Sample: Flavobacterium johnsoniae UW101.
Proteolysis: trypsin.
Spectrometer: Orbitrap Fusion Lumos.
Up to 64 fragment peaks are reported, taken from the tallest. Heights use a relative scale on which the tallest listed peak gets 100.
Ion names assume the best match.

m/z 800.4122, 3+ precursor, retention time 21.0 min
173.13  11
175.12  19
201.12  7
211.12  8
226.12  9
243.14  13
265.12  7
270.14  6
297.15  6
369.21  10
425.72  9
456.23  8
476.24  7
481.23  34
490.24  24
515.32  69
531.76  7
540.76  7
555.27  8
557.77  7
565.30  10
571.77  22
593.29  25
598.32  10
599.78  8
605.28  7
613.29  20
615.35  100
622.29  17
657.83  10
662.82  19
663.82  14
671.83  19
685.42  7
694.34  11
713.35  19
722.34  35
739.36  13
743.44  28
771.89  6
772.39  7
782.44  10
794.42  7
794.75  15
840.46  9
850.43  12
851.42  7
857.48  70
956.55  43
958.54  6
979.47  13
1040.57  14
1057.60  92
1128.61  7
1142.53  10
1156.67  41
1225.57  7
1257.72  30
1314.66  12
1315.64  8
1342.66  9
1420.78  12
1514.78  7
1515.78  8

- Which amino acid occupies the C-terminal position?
  R, that is, arginine.

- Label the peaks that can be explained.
  173.13 [internal TV-28] | 175.12 [y1] | 201.12 [internal TV] | 211.12 [b2-17] | 243.14 [internal NK] | 265.12 [internal YT] | 297.15 [b5(2+)] | 425.72 [b7(2+)] | 456.23 [b4] | 481.23 [b8-18(2+)] | 490.24 [b8(2+)] | 565.30 [a5] | 571.77 [b9(2+)] | 593.29 [b5] | 598.32 [y5-17] | 613.29 [b10-18(2+)] | 615.35 [y5] | 622.29 [b10(2+)] | 662.82 [b11-18(2+)] | 671.83 [b11(2+)] | 694.34 [a6] | 713.35 [b12-18(2+)] | 722.34 [b6] | 743.44 [y6] | 771.89 [b13(2+)] | 772.39 [b13(2+)+i] | 794.42 [prec-18(3+)] | 794.75 [prec-17(3+)] | 840.46 [y7-17] | 850.43 [b7] | 857.48 [y7] | 956.55 [y8] | 979.47 [b8] | 1040.57 [y9-17] | 1057.60 [y9] | 1142.53 [b9] | 1156.67 [y10] | 1225.57 [b10-18] | 1257.72 [y11] | 1314.66 [a11] | 1342.66 [b11] | 1420.78 [y12]

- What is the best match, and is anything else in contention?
  ARNNHEKEYTVTVNKPITER (prob. 99%)